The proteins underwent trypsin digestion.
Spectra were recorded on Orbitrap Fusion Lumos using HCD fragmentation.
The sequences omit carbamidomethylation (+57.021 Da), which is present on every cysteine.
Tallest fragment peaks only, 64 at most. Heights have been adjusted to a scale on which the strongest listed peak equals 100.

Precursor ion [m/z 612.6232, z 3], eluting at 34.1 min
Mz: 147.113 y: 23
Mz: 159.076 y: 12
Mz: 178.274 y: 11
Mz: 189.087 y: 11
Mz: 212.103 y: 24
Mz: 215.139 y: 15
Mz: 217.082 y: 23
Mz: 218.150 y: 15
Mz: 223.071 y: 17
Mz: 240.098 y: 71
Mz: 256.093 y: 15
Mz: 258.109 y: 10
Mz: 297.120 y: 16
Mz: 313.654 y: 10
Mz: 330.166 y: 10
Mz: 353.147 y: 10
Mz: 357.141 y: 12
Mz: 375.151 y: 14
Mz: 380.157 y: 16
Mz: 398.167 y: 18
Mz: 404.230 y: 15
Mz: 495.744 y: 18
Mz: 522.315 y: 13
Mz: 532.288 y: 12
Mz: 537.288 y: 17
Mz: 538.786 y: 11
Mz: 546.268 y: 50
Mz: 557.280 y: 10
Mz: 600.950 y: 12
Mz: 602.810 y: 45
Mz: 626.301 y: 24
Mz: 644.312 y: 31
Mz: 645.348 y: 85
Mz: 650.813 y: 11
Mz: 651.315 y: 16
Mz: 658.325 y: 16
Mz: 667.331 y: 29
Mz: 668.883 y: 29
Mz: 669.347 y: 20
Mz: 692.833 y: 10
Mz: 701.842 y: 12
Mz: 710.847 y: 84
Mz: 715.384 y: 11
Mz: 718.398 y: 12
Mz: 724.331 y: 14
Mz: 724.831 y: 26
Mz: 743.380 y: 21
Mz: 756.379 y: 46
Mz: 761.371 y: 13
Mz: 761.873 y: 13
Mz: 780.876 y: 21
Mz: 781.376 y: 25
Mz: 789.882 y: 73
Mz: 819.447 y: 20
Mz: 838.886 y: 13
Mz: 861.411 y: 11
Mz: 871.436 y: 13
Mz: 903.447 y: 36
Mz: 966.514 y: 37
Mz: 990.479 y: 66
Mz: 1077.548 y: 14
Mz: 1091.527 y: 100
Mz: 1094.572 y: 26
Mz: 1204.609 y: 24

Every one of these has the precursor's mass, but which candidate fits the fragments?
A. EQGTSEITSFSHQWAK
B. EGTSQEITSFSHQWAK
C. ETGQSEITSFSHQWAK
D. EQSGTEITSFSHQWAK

It's A: EQGTSEITSFSHQWAK.

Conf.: confident, 99%
What each peak is: 147.113 = y1 +K; 218.150 = y2 +A; 404.230 = y3 +W; 532.288 = y4 +Q; 669.347 = y5 +H; 756.379 = y6 +S; 903.447 = y7 +F; 990.479 = y8 +S; 495.744 = y8 2+; 1091.527 = y9 +T; 546.268 = y9 2+; 1204.609 = y10 +I; 602.810 = y10 2+; 667.331 = y11 2+ +E; 710.847 = y12 2+ +S; 761.371 = y13 2+ +T; 789.882 = y14 2+ +G; 258.109 = b2 +EQ; 658.325 = y11-H2O 2+; 701.842 = y12-H2O 2+; 780.876 = y14-H2O 2+; 781.376 = y14-NH3 2+; 240.098 = b2-H2O; 297.120 = b3-H2O; 398.167 = b4-H2O; 159.076 = internal-GT; 189.087 = internal-TS; 215.139 = internal-IT; 217.082 = internal-SE; 330.166 = internal-SEI; 375.151 = internal-GTSE; 761.873 = y13 2+ 13C